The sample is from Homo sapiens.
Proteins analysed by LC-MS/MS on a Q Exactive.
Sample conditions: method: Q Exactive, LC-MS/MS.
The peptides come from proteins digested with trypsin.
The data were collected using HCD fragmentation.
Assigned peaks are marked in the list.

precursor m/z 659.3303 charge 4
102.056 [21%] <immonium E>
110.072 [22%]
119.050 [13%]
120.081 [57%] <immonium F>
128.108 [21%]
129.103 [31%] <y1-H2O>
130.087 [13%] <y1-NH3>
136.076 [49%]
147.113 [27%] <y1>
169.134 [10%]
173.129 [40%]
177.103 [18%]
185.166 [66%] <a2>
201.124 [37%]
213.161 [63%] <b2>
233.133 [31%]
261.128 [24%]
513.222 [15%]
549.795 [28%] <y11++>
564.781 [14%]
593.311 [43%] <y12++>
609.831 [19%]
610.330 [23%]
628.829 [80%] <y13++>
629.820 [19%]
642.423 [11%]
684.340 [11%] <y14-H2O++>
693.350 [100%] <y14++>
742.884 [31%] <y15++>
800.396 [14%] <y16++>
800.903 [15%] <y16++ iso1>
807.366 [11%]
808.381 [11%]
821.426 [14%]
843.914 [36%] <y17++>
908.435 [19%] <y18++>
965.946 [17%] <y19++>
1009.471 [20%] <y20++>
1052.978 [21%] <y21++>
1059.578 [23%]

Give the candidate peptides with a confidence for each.
VLLGFSSDESDVEASPRDQAGGGGRK (99%)

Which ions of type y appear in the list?
y1, y11, y12, y13, y14, y15, y16, y17, y18, y19, y20 and y21.

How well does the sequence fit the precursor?
The error is +9.1 ppm, given a calculated m/z of 659.3243.